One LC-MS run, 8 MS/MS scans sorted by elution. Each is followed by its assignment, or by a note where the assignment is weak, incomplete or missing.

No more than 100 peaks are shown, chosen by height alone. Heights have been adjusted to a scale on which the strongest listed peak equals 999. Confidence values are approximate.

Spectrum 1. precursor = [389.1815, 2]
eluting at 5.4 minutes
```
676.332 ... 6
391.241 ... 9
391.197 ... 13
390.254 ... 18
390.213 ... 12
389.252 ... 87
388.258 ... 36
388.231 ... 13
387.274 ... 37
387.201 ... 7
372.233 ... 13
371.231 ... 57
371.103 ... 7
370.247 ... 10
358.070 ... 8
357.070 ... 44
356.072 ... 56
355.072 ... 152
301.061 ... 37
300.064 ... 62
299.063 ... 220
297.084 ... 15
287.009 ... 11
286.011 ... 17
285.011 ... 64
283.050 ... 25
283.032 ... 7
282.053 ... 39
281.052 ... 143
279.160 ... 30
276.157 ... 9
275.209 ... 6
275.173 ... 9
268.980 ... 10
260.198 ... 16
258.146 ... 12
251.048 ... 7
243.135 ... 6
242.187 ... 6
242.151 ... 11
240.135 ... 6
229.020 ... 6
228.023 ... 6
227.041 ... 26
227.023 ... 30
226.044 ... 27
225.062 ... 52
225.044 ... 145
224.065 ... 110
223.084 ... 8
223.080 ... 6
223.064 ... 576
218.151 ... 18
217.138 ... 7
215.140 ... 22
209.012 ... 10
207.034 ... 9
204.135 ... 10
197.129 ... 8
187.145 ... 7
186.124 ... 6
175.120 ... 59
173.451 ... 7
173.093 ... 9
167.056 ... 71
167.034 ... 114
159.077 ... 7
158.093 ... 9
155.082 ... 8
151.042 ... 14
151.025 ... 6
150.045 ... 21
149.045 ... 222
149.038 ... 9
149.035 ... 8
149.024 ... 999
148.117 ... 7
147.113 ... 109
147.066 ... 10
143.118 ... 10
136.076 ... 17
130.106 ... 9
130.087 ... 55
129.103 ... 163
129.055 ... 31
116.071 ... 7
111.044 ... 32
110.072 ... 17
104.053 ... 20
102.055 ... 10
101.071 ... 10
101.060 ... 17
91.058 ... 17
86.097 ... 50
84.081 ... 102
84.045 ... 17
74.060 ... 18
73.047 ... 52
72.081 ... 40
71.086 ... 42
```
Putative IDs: no reliable match

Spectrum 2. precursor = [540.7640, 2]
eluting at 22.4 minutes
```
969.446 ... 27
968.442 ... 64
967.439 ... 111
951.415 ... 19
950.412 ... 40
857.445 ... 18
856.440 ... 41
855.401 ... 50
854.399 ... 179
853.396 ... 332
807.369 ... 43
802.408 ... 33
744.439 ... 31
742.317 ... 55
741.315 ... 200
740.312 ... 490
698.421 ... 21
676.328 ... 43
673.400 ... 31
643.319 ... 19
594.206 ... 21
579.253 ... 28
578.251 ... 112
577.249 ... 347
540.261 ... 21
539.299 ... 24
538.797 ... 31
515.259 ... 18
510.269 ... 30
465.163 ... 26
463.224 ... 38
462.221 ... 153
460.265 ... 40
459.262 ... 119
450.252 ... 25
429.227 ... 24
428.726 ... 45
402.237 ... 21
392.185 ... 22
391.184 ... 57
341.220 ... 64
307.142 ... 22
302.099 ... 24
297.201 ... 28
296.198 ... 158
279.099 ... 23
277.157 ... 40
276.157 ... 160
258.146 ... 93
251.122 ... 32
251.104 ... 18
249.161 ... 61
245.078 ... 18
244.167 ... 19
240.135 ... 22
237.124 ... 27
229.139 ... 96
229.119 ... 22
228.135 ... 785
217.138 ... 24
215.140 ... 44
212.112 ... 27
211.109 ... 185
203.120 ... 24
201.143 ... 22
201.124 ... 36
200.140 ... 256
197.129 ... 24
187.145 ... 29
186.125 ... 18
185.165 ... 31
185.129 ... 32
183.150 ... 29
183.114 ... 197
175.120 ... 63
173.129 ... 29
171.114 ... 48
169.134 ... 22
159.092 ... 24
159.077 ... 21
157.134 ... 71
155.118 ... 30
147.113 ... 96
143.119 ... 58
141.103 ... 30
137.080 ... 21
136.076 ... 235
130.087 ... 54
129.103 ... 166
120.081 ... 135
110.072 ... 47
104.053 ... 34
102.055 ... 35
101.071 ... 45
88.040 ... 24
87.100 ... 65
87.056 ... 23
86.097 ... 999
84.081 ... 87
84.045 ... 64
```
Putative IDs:
- LNIYDADEK: near certain
Ions assigned: Imm-E-H2O at 84.045, Imm-K-NH3 at 84.081, Imm-L/I at 86.097, Imm-N at 87.056, Imm-L/I isotope at 87.100, Imm-D at 88.040, Imm-E at 102.055, y1-H2O at 129.103, y1-NH3 at 130.087, Imm-Y at 136.076, Imm-Y isotope at 137.080, y1 at 147.113, a2 at 200.140, a2 isotope at 201.143, b2-NH3 at 211.109, b2-NH3 isotope at 212.112, b2 at 228.135, b2 isotope at 229.139, internal DE at 245.078, internal IY-CO at 249.161, internal YD-CO at 251.104, y2-H2O at 258.146, y2 at 276.157, internal IY at 277.157, internal YD at 279.099, internal DAD at 302.099, b3 at 341.220, y3 at 391.184, internal IYD at 392.185, y4 at 462.221, internal IYDA at 463.224, internal YDAD at 465.163, y5 at 577.249, y5 isotope at 578.251, y5 2nd isotope at 579.253, y6 at 740.312, y6 isotope at 741.315, y6 2nd isotope at 742.317, y7 at 853.396, y7 isotope at 854.399, y7 2nd isotope at 855.401, y8-NH3 at 950.412, y8-NH3 isotope at 951.415, y8 at 967.439, y8 isotope at 968.442, y8 2nd isotope at 969.446

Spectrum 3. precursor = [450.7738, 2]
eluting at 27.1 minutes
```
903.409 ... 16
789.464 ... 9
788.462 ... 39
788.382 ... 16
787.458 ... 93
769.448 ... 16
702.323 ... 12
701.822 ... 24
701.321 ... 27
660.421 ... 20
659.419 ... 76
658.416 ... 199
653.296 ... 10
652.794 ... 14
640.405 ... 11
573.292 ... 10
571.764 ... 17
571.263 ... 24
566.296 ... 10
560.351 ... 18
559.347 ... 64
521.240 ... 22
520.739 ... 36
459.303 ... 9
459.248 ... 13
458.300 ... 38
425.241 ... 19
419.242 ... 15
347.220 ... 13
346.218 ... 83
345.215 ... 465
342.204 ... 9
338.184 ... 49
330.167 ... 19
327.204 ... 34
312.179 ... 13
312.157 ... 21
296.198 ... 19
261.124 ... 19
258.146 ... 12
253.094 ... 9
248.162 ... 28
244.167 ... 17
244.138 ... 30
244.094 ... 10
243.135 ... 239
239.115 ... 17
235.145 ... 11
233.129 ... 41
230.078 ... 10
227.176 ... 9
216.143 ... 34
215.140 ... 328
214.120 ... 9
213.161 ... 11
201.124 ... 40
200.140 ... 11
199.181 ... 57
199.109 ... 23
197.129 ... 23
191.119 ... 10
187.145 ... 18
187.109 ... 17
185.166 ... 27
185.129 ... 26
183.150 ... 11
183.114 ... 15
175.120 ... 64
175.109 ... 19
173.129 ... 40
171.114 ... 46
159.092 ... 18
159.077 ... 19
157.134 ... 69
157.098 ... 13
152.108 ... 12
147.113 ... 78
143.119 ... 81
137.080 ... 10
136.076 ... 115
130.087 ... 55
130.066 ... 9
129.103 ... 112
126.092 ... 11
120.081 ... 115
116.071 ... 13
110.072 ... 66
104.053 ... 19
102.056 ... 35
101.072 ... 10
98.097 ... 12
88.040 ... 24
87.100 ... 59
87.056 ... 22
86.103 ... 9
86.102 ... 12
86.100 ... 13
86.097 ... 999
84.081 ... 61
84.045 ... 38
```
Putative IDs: no confident match

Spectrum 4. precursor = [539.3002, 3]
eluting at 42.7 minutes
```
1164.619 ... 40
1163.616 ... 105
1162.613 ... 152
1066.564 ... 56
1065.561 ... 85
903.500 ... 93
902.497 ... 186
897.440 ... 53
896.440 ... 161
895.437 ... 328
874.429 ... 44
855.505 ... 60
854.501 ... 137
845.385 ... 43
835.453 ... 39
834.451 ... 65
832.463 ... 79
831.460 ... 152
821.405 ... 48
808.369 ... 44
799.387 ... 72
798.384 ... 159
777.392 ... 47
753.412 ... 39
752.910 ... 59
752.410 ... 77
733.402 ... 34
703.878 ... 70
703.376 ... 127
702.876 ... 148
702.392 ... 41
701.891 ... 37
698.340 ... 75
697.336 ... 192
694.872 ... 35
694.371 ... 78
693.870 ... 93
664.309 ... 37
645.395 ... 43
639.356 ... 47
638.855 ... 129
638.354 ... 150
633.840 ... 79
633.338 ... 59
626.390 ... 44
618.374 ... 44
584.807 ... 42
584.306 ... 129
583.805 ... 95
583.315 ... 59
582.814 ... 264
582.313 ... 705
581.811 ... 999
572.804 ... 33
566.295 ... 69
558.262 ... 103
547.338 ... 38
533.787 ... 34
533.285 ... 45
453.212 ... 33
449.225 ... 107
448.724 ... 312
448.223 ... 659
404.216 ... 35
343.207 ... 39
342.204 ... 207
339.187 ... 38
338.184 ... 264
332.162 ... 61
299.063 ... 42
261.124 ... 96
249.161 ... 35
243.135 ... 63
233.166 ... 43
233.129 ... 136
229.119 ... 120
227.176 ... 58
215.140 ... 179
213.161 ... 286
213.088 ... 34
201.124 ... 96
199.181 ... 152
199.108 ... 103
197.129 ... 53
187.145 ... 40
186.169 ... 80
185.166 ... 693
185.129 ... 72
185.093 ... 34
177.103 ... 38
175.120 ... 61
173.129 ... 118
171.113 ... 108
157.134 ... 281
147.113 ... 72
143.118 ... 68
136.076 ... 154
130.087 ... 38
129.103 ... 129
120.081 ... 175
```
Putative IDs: unknown
Seems to contain ions of: IVELPYAGELKAGEK/3 at m/z 539.63, with y1 at 147.113, b2 at 213.161, b3 at 342.204, y4 at 404.216, y6 at 645.395, y8 at 831.460, y9 at 902.497, y10 at 1065.561, y11 at 1162.613

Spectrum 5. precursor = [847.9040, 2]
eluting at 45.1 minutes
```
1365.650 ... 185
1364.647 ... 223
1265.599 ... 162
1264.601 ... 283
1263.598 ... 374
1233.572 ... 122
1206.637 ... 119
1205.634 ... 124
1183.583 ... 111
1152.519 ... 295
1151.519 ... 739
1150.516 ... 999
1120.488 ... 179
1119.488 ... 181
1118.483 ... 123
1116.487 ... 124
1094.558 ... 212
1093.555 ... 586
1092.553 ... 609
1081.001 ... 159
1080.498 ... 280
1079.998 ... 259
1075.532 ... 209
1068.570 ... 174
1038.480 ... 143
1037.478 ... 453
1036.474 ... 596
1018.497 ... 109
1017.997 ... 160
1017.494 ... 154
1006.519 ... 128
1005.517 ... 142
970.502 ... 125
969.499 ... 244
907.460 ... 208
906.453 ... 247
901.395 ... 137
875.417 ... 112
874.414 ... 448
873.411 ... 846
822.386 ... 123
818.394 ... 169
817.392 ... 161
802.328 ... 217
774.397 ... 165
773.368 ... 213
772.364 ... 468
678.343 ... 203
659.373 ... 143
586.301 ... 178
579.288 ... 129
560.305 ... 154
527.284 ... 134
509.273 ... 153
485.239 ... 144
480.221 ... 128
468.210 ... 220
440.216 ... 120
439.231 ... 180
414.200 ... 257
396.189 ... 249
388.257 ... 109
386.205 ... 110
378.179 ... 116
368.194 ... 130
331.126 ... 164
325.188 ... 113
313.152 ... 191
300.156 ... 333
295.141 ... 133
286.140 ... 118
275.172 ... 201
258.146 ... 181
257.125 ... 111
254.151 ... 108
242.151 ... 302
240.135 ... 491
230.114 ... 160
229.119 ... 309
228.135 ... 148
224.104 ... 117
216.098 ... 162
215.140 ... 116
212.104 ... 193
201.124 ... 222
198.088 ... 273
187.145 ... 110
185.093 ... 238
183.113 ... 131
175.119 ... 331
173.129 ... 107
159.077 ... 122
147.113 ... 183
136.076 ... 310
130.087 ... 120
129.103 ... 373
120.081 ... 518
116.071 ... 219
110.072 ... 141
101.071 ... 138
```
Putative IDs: unidentified

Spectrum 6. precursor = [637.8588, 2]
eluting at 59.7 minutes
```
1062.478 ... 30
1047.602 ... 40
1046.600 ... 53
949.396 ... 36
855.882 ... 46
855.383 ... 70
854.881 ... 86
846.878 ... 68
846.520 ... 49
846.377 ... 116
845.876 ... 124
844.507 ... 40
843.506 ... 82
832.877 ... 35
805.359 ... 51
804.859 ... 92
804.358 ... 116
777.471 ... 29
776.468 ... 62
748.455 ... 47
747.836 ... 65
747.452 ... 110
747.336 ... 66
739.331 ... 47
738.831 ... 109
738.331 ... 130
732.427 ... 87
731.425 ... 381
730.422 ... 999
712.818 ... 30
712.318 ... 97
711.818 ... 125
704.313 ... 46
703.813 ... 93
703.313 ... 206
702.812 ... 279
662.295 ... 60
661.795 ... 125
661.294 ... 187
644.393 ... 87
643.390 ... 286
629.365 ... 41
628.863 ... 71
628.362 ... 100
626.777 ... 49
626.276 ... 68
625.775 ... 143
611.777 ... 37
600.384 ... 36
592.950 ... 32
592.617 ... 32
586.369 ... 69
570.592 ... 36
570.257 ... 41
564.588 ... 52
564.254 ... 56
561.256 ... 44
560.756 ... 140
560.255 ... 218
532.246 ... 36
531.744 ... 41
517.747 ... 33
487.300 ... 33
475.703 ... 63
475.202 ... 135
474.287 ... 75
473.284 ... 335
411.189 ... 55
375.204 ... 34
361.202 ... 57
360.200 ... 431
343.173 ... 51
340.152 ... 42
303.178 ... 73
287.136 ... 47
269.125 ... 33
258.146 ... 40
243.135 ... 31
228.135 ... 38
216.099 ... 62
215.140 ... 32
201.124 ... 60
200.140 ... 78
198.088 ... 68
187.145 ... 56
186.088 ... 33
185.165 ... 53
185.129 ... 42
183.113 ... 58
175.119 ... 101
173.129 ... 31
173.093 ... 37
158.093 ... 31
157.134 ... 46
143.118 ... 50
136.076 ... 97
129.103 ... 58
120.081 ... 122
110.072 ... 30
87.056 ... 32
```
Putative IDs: unassigned
Seems to contain ions of: IATHC[Carbamidomethyl]HNDLGMATANTISGILGGAR/4 at m/z 638.57, with y1 at 175.119, b2 at 185.129, y3 at 303.178, y4 at 360.200, y5 at 473.284, y6 at 586.369, y7 at 643.390, y8 at 730.422, y9 at 843.506, b8 at 949.396, b9 at 1062.478

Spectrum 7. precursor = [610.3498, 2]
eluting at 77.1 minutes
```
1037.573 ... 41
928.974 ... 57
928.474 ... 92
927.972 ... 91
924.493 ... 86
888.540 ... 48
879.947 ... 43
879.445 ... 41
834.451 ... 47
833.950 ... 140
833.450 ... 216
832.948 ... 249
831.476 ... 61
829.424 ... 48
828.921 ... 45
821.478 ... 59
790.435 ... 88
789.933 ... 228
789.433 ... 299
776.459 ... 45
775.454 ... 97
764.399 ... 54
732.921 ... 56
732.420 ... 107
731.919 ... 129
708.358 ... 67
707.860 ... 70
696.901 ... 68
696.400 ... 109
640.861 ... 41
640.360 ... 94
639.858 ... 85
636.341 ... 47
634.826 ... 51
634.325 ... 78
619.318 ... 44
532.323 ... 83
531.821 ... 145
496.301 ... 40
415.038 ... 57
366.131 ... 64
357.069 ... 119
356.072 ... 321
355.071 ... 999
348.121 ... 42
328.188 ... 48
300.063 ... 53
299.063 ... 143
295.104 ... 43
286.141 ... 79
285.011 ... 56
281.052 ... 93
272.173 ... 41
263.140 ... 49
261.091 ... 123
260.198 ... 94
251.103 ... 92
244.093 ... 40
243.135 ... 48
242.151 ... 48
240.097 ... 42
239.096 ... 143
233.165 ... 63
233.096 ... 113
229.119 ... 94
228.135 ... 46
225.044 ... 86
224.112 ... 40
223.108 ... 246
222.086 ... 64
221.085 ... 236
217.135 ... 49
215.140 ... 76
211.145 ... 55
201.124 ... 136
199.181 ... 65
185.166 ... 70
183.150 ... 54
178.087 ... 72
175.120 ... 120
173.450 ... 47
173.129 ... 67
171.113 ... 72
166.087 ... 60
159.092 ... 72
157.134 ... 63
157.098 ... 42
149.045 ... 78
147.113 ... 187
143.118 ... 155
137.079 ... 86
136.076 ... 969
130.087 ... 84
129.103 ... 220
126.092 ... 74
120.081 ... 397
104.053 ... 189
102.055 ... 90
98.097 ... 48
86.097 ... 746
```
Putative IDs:
- GLDLFLDSLVK: toss-up
Ions assigned: Imm-L/I at 86.097, Imm-F at 120.081, y1-H2O at 129.103, y1-NH3 at 130.087, a2 at 143.118, y1 at 147.113, b2 at 171.113, b3 at 286.141, y7 at 821.478

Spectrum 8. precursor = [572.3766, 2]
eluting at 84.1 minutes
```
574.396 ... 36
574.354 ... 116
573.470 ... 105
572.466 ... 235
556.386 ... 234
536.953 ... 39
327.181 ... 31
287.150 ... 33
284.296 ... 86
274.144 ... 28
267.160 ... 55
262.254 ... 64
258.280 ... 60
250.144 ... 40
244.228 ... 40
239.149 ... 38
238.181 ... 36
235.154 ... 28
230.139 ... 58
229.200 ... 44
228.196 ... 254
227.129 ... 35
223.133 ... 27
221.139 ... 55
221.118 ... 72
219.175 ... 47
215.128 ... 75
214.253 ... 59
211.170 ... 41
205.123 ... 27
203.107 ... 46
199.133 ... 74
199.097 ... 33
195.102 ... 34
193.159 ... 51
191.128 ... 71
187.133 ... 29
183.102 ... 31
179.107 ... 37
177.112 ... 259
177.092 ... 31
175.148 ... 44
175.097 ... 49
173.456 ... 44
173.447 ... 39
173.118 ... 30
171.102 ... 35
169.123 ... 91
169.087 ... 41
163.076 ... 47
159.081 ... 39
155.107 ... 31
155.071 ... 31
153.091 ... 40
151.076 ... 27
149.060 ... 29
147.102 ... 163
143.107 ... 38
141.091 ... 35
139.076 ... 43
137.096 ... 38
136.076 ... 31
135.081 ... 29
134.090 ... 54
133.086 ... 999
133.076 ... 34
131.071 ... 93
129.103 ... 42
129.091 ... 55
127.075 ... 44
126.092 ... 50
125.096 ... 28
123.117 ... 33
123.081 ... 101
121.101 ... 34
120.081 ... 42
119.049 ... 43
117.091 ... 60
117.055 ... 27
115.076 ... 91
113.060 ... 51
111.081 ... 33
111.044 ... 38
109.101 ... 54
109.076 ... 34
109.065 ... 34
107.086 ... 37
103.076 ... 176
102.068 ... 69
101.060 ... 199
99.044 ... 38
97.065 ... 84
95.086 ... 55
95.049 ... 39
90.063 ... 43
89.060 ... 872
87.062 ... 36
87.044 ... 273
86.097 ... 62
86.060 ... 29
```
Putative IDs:
- KKSILLISNK: long shot
Ions assigned: Imm-L/I at 86.097, y1-H2O at 129.103, y5 at 574.354

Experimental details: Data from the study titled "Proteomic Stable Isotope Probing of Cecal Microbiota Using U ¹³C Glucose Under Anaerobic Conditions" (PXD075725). Proteins extracted from anaerobic cultures, FASP trypsin digestion (30 kDa filters), desalted; 1 µg peptides on XSelect CSH C18 nanoLC, 90 min gradient, Orbitrap Fusion DDA, HCD MS2 at 30,000 resolution, 5 m/z isolation window. The sample: organism: mouse cecal microbiota; treatment: 100% U-13C glucose labelling; medium: deoxygenated M9 medium with 0.3 g/L sodium thioglycolate; setting: anaerobic incubation. Cleavage enzyme: trypsin. Instrument: Orbitrap Fusion Lumos (fragmentation by HCD).